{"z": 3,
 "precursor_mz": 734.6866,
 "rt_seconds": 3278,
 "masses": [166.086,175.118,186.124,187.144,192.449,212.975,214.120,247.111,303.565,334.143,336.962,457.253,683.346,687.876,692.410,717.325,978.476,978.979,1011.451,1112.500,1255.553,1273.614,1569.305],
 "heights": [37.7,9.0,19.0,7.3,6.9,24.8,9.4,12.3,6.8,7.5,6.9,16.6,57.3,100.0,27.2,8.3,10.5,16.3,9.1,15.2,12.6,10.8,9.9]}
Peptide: VM[Oxidation]SYSEDPRPLLDPEPGQR
Conf.: 0.90
Calculated monoisotopic mass: 2201.0423 Da; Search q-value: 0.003; Precursor neutral mass: 2201.038 Da; Order not fixed by the main ion series: V1-M2, Y4-D7, P8-D13, P14-E15, P16-Q18
Fragment matches:
175.12,y(1)
457.25,y(4)
683.35,y(6)
687.88,y(12)²⁺
978.48,y(17)²⁺
247.11,b(2)
334.14,b(3)
692.41,int(PRPLLD)
978.98,y(17)²⁺ isotope

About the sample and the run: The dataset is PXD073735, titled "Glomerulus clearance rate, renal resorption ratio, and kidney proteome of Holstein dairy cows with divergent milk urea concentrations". The biological material was derived from Bos taurus. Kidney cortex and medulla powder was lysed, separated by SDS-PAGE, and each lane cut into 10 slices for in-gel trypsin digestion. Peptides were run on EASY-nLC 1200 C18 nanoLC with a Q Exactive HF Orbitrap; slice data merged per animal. Recorded for this sample: strain: German Holstein; material: kidney cortex and medulla; medium: total mixed ration, 15% crude protein. The digestion used trypsin. Data acquired on Q Exactive HF.